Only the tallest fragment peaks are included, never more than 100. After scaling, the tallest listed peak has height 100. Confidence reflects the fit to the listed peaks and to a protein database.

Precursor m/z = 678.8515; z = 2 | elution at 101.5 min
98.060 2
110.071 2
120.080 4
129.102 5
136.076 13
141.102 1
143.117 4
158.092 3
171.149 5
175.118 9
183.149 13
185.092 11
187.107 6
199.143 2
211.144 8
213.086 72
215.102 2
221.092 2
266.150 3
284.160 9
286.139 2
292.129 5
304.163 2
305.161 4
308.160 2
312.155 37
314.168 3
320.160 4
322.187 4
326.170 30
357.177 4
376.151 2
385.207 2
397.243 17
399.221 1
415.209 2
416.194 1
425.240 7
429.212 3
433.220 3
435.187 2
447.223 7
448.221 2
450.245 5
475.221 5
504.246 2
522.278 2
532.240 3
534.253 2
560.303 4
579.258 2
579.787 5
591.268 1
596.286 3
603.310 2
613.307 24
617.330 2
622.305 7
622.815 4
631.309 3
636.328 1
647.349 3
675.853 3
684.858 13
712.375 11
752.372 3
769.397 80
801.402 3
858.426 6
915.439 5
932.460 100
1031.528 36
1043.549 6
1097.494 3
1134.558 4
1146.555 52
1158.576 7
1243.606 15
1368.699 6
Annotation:
ion	m/z
y1 +R	175.118
y2 +F	322.187
y3 +Q	450.245
y4 +Y	613.307
y5 +V	712.375
y6 +G	769.397
y6²⁺	385.207
y7 +Y	932.460
y8 +V	1031.528
y9 +D	1146.555
y10 +P	1243.606
y10²⁺	622.305
b2 +LP	211.144
b3 +D	326.170
b4 +V	425.240
y1-NH3	158.092
y2-NH3	305.161
y3-NH3	433.220
y4-NH3	596.286
y6-NH3	752.372
y7-NH3	915.439
b3-H2O	308.160
a2	183.149
a4	397.243
int. PD-CO	185.092
int. DV-CO	187.107
int. PD	213.086
int. DV	215.102
int. YG	221.092
int. YQ	292.129
int. PDV	312.155
int. VYG	320.160
int. DVYG	435.187
int. GVYQ	448.221
int. PDVY	475.221
int. PDVYG	532.240
int. PDVYGV	631.309
Imm-F	120.080
Imm-Y	136.076
Peptide: LPDVYGVYQFR (confidence 0.99)
PTMs: none | Elemental formula: C65H93N15O17 | Calculated monoisotopic mass: 1355.6874 Da | Mass error: +0.8 ppm | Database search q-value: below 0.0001

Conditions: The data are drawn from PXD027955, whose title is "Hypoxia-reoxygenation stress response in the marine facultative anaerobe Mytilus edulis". Source organism: Mytilus edulis. Sample details: material: digestive gland mitochondria; extract: phosphoprotein enrichment; treatment: hypoxia-reoxygenation (10 min anoxia, 15 min reoxygenation). The proteins were cleaved with trypsin. The peptides were measured on Q Exactive.